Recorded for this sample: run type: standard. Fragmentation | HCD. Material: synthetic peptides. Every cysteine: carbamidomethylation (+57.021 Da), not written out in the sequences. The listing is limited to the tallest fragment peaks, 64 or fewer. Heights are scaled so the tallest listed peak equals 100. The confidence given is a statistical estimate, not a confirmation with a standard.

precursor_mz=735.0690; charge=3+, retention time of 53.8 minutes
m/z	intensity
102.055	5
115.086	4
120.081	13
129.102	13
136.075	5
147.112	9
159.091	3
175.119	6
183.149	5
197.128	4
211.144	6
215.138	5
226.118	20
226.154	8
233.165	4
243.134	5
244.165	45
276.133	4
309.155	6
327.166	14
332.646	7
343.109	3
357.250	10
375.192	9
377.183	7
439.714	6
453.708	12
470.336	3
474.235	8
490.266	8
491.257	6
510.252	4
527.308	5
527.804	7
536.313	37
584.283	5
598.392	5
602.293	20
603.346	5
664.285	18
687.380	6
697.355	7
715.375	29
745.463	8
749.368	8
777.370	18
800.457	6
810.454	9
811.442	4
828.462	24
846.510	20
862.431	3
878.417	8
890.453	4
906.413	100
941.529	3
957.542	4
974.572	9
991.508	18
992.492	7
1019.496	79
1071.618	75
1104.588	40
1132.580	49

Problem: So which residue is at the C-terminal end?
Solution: Lysine, symbol K.

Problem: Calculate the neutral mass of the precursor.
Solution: The neutral mass is 2202.185 Da, from (m/z − 1.00728) × 3.

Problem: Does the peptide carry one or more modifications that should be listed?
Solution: Nope.

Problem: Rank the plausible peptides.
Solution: FREACIELLPQTFQILPK [0.99]

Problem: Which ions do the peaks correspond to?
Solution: 147.112 (y1+), 244.165 (y2+), 357.250 (y3+), 470.336 (y4+), 598.392 (y5+), 745.463 (y6+), 846.510 (y7+), 974.572 (y8+), 1071.618 (y9+), 536.313 (y9++), 664.285 (b5+), 332.646 (b5++), 777.370 (b6+), 906.413 (b7+), 453.708 (b7++), 1019.496 (b8+), 510.252 (b8++), 1132.580 (b9+), 129.102 (y1-H2O+), 226.154 (y2-H2O+), 957.542 (y8-NH3+), 527.308 (y9-H2O++), 527.804 (y9-NH3++), 878.417 (a7+), 991.508 (a8+), 1104.588 (a9+), 183.149 (LP-CO internal), 211.144 (LP internal), 215.138 (IE-CO internal), 226.118 (PQ internal), 243.134 (IE internal), 276.133 (FQ internal), 309.155 (PQT-H2O internal), 327.166 (PQT internal), 377.183 (QTF internal), 474.235 (PQTF internal), 490.266 (TFQI internal), 602.293 (PQTFQ internal), 715.375 (PQTFQI internal), 102.055 (Imm-E), 120.081 (Imm-F)

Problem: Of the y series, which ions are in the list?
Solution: y1, y2, y3, y4, y5, y6, y7, y8 and y9.